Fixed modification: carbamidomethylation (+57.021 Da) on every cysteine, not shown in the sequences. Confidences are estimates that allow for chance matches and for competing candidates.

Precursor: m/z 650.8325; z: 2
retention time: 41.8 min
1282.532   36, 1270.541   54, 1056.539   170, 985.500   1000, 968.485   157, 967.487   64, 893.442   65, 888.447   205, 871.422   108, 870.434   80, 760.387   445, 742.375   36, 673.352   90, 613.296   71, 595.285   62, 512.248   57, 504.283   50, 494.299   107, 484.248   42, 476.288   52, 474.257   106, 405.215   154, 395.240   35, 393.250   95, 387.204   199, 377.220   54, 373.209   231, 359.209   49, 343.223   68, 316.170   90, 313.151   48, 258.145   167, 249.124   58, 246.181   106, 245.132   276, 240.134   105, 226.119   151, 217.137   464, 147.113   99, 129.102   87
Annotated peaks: y1-18 at 129.102 | y1 at 147.113 | a2 at 217.137 | int. PQ at 226.119 | b2 at 245.132 | y2-18 at 258.145 | int. PQS at 313.151 | b3 at 316.170 | y3 at 373.209 | y4 at 474.257 | y9-18(2+) at 484.248 | int. PQSAQ at 512.248 | int. PQSAQT at 613.296 | y6 at 673.352 | y7-18 at 742.375 | y7 at 760.387 | y8-18 at 870.434 | y8-17 at 871.422 | y8 at 888.447 | y9-18 at 967.487 | y9 at 985.500 | y10 at 1056.539
Sequence: MLAPQSAQTPEK
Confidence in the match: very strong
Other contenders: none
Modified residues: none
Precursor error: +0.9 ppm
Intensity explained: 73%
Source protein: Farnesyl pyrophosphate synthase (g.40789, A0A1B6GXY7)
Protein positions: 147-158
Residues the ladder does not order: M1-L2, A7-Q8, P10-E11

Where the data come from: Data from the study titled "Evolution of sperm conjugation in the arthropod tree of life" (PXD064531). Sample details: organism: Cuerna striata; material: spermatostyles (pooled from several males); extract: SDS-PAGE gel slice, in-gel tryptic digest; fraction: gel slice 3. Protease: trypsin. Acquisition instrument: Orbitrap Fusion Lumos.